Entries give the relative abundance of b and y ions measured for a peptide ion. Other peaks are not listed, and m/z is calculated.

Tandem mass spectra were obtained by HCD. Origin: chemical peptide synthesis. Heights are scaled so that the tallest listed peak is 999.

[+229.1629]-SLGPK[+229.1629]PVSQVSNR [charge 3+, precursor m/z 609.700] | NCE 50
175.119 <739> y(1),
289.162 <80> y(2),
317.202 <999> b(1),
376.194 <150> y(3),
395.214 <30> y(7)²⁺,
430.286 <400> b(2),
471.313 <589> b(5)²⁺,
475.262 <110> y(4),
487.308 <599> b(3),
519.839 <20> b(6)²⁺,
569.373 <100> b(7)²⁺,
584.361 <30> b(4),
603.321 <50> y(5),
612.889 <50> b(8)²⁺,
676.919 <30> b(9)²⁺,
690.353 <190> y(6),
699.407 <30> y(11)²⁺,
789.421 <60> y(7),
886.474 <450> y(8)

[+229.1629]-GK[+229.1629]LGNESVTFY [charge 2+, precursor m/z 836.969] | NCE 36
182.081 <50> y(1),
287.192 <10> b(1),
329.150 <80> y(2),
430.197 <20> y(3),
464.803 <70> b(5)²⁺,
529.324 <490> b(6)²⁺,
572.840 <999> b(7)²⁺,
622.374 <490> b(8)²⁺,
644.450 <60> b(2),
672.898 <470> b(9)²⁺,
746.432 <80> b(10)²⁺,
757.534 <30> b(3),
814.555 <30> b(4),
928.598 <60> b(5),
1057.641 <120> b(6),
1144.673 <170> b(7),
1243.741 <70> b(8),
1344.789 <30> b(9)

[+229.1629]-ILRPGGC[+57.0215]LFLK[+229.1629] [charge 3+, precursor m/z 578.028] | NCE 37
245.184 <10> y(2)²⁺,
306.723 <280> b(3)²⁺,
318.718 <30> y(3)²⁺,
343.254 <290> b(1),
376.276 <999> y(1),
383.760 <30> b(5)²⁺,
412.271 <120> b(6)²⁺,
456.338 <180> b(2),
489.360 <959> y(2),
492.287 <300> b(7)²⁺,
548.829 <220> b(8)²⁺,
560.823 <150> y(8)²⁺,
612.439 <110> b(3),
622.363 <490> b(9)²⁺,
636.428 <939> y(3),
638.873 <70> y(9)²⁺,
678.905 <300> b(10)²⁺,
695.416 <360> y(10)²⁺,
749.512 <360> y(4),
823.535 <20> b(6),
909.543 <60> y(5),
983.566 <20> b(7),
1023.586 <40> y(7),
1096.650 <70> b(8),
1120.639 <260> y(8),
1243.718 <100> b(9),
1356.802 <80> b(10)

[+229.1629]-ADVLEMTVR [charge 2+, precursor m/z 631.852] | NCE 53
175.119 <609> y(1),
274.187 <80> y(2),
301.207 <150> b(1),
375.235 <30> y(3),
416.234 <999> b(2),
506.276 <60> y(4),
515.303 <420> b(3),
628.387 <200> b(4),
757.429 <130> b(5),
847.471 <30> y(7)

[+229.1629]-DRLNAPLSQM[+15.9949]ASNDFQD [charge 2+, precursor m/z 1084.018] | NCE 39
134.045 <120> y(1),
262.103 <270> y(2),
345.197 <420> b(1),
409.172 <80> y(3),
501.298 <310> b(2),
548.819 <370> b(8)²⁺,
612.849 <999> b(9)²⁺,
614.382 <110> b(3),
686.366 <190> b(10)²⁺,
721.885 <70> b(11)²⁺,
728.425 <400> b(4),
765.401 <40> b(12)²⁺,
799.462 <370> b(5),
822.422 <30> b(13)²⁺,
879.936 <100> b(14)²⁺,
896.515 <30> b(6),
1009.599 <190> b(7),
1096.631 <170> b(8),
1224.690 <180> b(9),
1758.864 <20> b(14)

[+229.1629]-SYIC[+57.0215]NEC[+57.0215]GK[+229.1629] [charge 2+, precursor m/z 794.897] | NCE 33
317.202 <529> b(1),
376.276 <200> y(1),
433.297 <350> y(2),
480.266 <729> b(2),
498.726 <20> y(6)²⁺,
593.350 <999> b(3),
722.370 <210> y(4),
753.380 <250> b(4),
836.413 <280> y(5),
867.423 <160> b(5),
996.444 <799> y(6),
1109.528 <280> y(7),
1156.496 <80> b(7),
1213.518 <50> b(8),
1272.591 <180> y(8)

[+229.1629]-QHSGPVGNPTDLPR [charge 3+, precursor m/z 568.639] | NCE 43
175.119 <299> y(1),
248.147 <371> b(2)²⁺,
272.172 <422> y(2),
291.664 <350> b(3)²⁺,
320.174 <999> b(4)²⁺,
349.695 <124> y(6)²⁺,
358.229 <711> b(1),
368.701 <669> b(5)²⁺,
385.256 <989> y(3),
418.235 <82> b(6)²⁺,
446.746 <62> b(7)²⁺,
495.288 <412> b(2),
500.283 <175> y(4),
503.767 <41> b(8)²⁺,
582.320 <237> b(3),
601.330 <206> y(5),
639.341 <546> b(4),
698.383 <453> y(6),
736.394 <10> b(5),
812.426 <51> y(7),
835.462 <21> b(6),
869.448 <227> y(8),
892.484 <21> b(7),
968.516 <51> y(9),
1006.527 <21> b(8),
1065.569 <21> y(10)

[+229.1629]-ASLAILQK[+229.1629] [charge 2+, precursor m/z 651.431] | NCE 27
301.207 <759> b(1),
376.276 <879> y(1),
388.239 <529> b(2),
501.323 <699> b(3),
504.334 <949> y(2),
572.361 <999> b(4),
617.418 <969> y(3),
685.445 <939> b(5),
730.502 <699> y(4),
798.529 <549> b(6),
801.540 <649> y(5),
914.624 <440> y(6),
926.587 <370> b(7),
1001.656 <370> y(7)

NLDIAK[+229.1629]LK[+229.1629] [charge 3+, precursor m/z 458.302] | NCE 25
228.134 <190> b(2),
343.161 <90> b(3),
376.276 <150> y(1),
423.812 <140> y(3)²⁺,
442.774 <30> b(6)²⁺,
456.245 <30> b(4),
459.331 <420> y(4)²⁺,
489.360 <110> y(2),
515.873 <310> y(5)²⁺,
573.387 <999> y(6)²⁺,
629.929 <30> y(7)²⁺